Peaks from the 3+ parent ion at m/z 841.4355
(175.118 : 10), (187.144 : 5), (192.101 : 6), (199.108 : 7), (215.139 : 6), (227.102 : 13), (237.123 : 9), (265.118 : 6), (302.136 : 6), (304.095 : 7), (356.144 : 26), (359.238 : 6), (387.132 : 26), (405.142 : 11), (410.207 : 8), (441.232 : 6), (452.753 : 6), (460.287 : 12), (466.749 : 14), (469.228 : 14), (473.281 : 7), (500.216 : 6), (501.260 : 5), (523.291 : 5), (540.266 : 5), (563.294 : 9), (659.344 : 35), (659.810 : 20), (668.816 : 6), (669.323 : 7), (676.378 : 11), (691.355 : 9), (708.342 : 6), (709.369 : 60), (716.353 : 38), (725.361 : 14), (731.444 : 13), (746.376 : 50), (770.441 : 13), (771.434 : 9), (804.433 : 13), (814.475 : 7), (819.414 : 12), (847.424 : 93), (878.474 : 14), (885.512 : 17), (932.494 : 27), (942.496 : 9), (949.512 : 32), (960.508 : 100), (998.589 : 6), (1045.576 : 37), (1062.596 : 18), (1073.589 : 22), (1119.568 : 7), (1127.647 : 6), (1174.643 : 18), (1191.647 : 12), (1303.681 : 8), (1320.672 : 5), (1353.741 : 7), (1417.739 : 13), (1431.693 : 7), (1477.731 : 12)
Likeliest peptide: IPQSHIQQIC[Propionamide]ETILTSGENLAR
Assignment confidence: very strong, 99%
Modified residues: propionamide on C10
Chemical formula: C107H180N32O36S
Precursor mass error: -4.4 ppm
Backbone bonds with an ion: 15 of 21
Source protein: Glutathione S-transferase LANCL1 (LANCL1, O43813)
Protein positions: 174-195
Species: Homo sapiens
Order taken from the database: I1-H5, G17-E18, L20-A21
Annotated peaks: {"960.508": "y9", "847.424": "y8", "746.376": "y7", "716.353": "b12-H2O^2+", "1045.576": "b9", "659.344": "y6", "932.494": "b8", "387.132": "C[Propionamide]ET-H2O internal", "1073.589": "y10", "1174.643": "y11", "466.749": "b8^2+", "725.361": "b12^2+", "804.433": "b7", "1477.731": "y13", "405.142": "C[Propionamide]ET internal", "676.378": "b6", "175.118": "y1", "691.355": "PQSHIQ internal", "563.294": "b5", "942.496": "y9-H2O", "1303.681": "y12", "473.281": "y4", "304.095": "C[Propionamide]E internal", "1431.693": "b12-H2O", "215.139": "TI internal", "359.238": "y3", "523.291": "b9^2+", "187.144": "TI-CO internal"}
Probable co-eluting peptide: YTPEEIAM[Oxidation]ATVTALR (2+), giving b2 265.118, y4 460.287, y7 731.444, y8 878.474, y9 949.512, y10 1062.596, y12 1320.672, y13 1417.739

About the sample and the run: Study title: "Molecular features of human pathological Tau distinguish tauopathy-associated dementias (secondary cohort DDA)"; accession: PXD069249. Species of origin: Homo sapiens. Sample details: material: brain tissue, Brodmann area 39; extract: sarkosyl-insoluble fraction; clinical group: Pick's disease. Cleaved with trypsin. Tandem mass spectra were obtained on Q Exactive HF by means of HCD fragmentation.